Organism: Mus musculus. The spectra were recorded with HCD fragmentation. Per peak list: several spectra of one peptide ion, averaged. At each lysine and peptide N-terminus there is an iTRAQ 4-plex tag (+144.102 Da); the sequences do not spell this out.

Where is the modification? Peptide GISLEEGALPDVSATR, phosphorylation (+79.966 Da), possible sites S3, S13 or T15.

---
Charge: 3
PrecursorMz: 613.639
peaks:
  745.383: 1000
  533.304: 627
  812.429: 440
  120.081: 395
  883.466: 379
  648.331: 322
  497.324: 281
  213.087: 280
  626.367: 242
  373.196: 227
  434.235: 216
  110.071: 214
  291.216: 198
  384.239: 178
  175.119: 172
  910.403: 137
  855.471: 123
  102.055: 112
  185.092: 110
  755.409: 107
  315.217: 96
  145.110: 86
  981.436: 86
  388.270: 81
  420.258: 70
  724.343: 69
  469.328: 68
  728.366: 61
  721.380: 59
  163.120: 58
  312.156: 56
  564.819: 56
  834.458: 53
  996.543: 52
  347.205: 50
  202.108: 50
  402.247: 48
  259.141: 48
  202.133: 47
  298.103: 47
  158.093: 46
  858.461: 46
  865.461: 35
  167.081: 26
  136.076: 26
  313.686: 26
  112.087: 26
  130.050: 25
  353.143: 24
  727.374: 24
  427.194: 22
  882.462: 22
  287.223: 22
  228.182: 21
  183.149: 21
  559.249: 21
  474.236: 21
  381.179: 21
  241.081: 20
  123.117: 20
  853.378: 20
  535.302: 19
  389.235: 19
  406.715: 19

It sits on S3: GIS(+79.97)LEEGALPDVSATR. Checked against y5 at 533.304, y6 at 648.331 and y7 at 745.383: S3 fits, no fit for S13. Supporting ion data: y5 at 533.304, y6 at 648.331 and y7 at 745.383. Fit: S3, not T15.

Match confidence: secure, 99%
Fragment matches:
imm. E: 102.055
imm. R-17: 112.087
cleaved tag: 145.110
y1-17: 158.093
y1: 175.119
internal PD-28: 185.092
b1: 202.133
internal PD: 213.087
y2-17: 259.141
a2: 287.223
internal PDV: 312.156
b2: 315.217
y3: 347.205
y7(2+): 373.196
b3-98: 384.239
y4: 434.235
b4-98: 497.324
y5: 533.304
b5-98: 626.367
y6: 648.331
b5: 724.343
y7-18: 727.374
y7-17: 728.366
y7: 745.383
b6-98: 755.409
b7-98: 812.429
b6: 853.378
y8: 858.461
b8-98: 883.466
b7: 910.403
b8: 981.436
b9-98: 996.543